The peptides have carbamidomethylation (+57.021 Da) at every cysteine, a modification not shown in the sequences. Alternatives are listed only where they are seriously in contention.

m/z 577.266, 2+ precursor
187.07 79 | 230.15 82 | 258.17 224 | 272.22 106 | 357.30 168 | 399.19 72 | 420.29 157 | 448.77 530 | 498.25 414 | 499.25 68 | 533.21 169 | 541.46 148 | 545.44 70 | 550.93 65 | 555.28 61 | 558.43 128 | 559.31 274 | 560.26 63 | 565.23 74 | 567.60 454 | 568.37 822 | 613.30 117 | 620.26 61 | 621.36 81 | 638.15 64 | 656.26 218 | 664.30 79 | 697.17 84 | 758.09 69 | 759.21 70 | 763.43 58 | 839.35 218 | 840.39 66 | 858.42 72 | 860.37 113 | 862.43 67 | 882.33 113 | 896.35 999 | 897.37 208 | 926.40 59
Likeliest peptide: AWGPEDPEPR (very strong, 99%)
Mods: none; Theoretical neutral mass: 1152.5200 Da; Share of listed intensity explained: 63%; Bonds covered: 5 of 9; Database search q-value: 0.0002; Precursor neutral mass: 1152.517 Da; Stretches of unproven order: A1-W2, P4-E5, P7-E8, P9-R10
Marked peaks: 896.35 [y8], 568.37 [precursor-H2O++], 448.77 [y8++], 498.25 [y4], 258.17 [b2], 656.26 [b6], 839.35 [y7], 897.37 [y8 iso1], 420.29 [y7++], 613.30 [y5], 882.33 [b8], 272.22 [y2], 230.15 [a2], 499.25 [y4 iso1], 840.39 [y7 iso1], 638.15 [b6-H2O]

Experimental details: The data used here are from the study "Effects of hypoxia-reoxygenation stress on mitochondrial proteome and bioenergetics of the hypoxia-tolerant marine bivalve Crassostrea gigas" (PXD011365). This sample is of Magallana gigas origin. Sample conditions: material: gill mitochondria; extract: phosphoprotein-enriched mitochondrial proteins. Digestion enzyme: trypsin. MS2 resolution: low (0.5 m/z tolerance).